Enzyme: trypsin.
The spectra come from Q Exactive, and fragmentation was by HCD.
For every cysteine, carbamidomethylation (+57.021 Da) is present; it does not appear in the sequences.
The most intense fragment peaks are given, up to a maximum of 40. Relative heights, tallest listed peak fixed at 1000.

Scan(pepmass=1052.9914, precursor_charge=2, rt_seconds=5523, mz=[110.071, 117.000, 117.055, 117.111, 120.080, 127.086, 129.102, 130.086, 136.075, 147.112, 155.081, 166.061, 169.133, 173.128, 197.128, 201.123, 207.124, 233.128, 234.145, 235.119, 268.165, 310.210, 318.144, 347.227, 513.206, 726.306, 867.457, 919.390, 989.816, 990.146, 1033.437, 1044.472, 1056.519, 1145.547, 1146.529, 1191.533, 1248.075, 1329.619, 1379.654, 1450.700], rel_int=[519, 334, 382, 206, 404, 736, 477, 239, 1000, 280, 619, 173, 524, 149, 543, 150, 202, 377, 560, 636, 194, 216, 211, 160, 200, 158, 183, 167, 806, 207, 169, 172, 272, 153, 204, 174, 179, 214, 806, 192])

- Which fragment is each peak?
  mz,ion
136.075,imm(Y)
1379.654,y12
127.086,a2
235.119,internal-PH
155.081,b2
234.145,y2
110.071,imm(H)
129.102,y1-18
120.080,imm(F)
147.112,y1
130.086,y1-17
318.144,b3
207.124,internal-PH-28
513.206,internal-PHYD
1450.700,y13
867.457,y8
1044.472,precursor-17(2+)
347.227,y3
726.306,b7
1145.547,y10
201.123,internal-IS
173.128,internal-IS-28

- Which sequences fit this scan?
  1. GPYSSYAPHYDSTFANISK, 0.90

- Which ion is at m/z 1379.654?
  The peak at m/z 1379.654 is assigned to y12, which represents the last 12 residues (PHYDSTFANISK), charge 1+.

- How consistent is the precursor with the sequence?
  The calculated m/z comes out at 1052.9842, for an error of +6.9 ppm.

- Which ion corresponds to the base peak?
  Ion: imm(Y). m/z: 136.075. Corresponds to the immonium ion of tyrosine.